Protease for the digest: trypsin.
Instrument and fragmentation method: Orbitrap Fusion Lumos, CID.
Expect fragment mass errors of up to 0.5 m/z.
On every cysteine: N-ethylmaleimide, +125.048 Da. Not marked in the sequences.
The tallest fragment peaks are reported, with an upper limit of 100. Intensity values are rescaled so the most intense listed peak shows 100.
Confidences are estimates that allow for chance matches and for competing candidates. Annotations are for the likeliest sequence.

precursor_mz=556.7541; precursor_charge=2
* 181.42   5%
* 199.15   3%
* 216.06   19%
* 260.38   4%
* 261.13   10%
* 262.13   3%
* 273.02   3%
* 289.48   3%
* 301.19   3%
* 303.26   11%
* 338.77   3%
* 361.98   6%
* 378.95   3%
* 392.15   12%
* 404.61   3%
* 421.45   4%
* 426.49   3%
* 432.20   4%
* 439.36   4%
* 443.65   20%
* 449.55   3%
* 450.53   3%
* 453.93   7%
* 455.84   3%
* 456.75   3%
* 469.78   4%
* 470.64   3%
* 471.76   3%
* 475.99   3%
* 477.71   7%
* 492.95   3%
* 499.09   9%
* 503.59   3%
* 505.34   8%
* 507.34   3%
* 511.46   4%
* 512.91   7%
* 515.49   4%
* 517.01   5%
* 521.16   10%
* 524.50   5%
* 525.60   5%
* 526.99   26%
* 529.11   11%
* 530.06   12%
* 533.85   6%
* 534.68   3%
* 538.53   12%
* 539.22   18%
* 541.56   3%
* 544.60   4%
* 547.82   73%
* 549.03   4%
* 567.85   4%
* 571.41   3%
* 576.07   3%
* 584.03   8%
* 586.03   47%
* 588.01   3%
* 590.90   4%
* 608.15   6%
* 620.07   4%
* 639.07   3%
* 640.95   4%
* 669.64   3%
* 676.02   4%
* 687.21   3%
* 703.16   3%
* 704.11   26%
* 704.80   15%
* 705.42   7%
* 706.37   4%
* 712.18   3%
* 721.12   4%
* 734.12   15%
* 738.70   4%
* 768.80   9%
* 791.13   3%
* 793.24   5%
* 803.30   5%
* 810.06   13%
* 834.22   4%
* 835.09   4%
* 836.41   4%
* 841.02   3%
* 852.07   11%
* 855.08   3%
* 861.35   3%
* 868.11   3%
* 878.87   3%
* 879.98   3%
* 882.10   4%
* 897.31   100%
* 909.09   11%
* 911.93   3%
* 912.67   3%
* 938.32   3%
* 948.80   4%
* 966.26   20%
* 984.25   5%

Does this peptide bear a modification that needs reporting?
None to report.

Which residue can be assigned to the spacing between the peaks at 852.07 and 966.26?
The gap amounts to 114.19; the matching residue is asparagine (N) at residue mass 114.04.

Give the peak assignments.
216.06 = b2, 261.13 = y2, 361.98 = b3-NH3, 392.15 = y3, 505.34 = y4, 547.82 = precursor-H2O++, 608.15 = b5, 704.11 = b6-NH3, 734.12 = y6, 852.07 = b7, 897.31 = y7, 966.26 = b8

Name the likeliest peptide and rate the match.
- SQYNDIMNK, 99%

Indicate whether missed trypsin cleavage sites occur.
None present.

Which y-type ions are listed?
y2, y3, y4, y6 and y7.

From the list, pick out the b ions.
b2, b5, b7 and b8.

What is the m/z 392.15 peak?
At m/z 392.15: y3, corresponding to the last 3 residues (MNK), charge 1+.